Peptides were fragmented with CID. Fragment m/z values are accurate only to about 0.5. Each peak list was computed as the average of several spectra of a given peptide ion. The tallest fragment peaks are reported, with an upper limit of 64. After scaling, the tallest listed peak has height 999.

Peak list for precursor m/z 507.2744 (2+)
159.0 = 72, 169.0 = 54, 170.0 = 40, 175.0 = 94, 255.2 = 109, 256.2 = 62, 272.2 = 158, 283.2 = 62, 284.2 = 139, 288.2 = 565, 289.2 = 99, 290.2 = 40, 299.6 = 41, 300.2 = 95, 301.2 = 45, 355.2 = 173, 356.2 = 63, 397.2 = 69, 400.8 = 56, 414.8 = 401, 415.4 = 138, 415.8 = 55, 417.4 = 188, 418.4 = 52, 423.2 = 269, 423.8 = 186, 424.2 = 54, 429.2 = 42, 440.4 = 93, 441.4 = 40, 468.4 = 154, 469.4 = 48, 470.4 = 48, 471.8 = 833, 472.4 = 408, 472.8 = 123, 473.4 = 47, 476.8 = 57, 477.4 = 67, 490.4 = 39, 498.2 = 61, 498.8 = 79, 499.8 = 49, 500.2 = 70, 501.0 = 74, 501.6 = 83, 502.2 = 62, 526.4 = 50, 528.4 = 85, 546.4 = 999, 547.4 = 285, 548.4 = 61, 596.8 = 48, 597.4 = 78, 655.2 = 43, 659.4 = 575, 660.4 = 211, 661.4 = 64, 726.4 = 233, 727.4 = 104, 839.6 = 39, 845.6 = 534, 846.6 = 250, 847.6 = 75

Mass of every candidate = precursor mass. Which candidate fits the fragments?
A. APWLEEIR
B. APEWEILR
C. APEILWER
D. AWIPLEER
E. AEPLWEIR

(A)
The number of matched b and y ions is 14 for A, 9 for B, 7 for C, 5 for D and 7 for E.

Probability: 0.99
Peak annotations:
- 546.4: y4
- 471.8: y7 2+
- 659.4: y5
- 288.2: y2
- 845.6: y6
- 547.4: y4 M+1
- 423.2: y6 2+
- 846.6: y6 M+1
- 726.4: b6
- 660.4: y5 M+1
- 417.4: y3
- 355.2: b3
- 468.4: b4
- 727.4: b6 M+1
- 175.0: y1
- 528.4: y4-H2O
- 597.4: b5
- 159.0: imm(W)
- 169.0: b2
- 418.4: y3 M+1
- 469.4: b4 M+1
- 839.6: b7